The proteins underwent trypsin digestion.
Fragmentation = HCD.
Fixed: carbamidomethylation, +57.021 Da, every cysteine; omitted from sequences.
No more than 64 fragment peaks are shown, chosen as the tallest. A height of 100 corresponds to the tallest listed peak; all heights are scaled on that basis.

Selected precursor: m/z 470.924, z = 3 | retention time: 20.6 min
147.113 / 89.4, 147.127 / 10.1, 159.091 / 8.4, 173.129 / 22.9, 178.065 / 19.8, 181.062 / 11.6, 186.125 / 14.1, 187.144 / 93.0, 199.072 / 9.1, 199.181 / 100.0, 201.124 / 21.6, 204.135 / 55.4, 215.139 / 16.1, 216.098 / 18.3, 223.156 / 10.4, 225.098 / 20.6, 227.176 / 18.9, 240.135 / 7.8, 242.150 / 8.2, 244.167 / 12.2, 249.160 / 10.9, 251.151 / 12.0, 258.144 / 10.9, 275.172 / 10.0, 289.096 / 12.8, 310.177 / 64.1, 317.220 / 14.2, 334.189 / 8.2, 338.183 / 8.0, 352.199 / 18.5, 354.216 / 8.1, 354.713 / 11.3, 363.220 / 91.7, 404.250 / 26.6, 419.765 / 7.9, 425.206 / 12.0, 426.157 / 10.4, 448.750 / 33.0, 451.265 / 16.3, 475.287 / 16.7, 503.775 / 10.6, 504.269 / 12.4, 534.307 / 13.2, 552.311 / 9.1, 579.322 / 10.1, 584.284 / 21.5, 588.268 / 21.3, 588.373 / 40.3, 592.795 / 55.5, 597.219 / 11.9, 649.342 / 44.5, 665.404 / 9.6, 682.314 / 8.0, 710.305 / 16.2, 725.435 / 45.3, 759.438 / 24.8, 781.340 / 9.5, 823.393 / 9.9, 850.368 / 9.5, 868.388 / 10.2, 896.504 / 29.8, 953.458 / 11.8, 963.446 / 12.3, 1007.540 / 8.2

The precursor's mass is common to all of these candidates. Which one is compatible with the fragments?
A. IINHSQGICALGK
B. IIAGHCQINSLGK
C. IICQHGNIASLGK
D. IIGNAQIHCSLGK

C - IICQHGNIASLGK. The b and y ion matches total 6 for A, 8 for B, 13 for C and 7 for D.

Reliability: 99%
Peak annotations: y1 +K 147.113 | y2 +G 204.135 | y3 +L 317.220 | y4 +S 404.250 | y5 +A 475.287 | y6 +I 588.373 | y8 +GN 759.438 | y9 +H 896.504 | y9^2+ 448.750 | y11^2+ +CQ 592.795 | y12^2+ +I 649.342 | b2 +II 227.176 | b7 823.393 | y2-H2O 186.125 | y10-NH3 1007.540 | y10-H2O^2+ 503.775 | y10-NH3^2+ 504.269 | y11-NH3^2+ 584.284 | a2 199.181 | int. SL-CO 173.129 | int. SL 201.124 | int. SLG-H2O 240.135 | int. SLG 258.144 | int. CQ 289.096 | int. CQH 426.157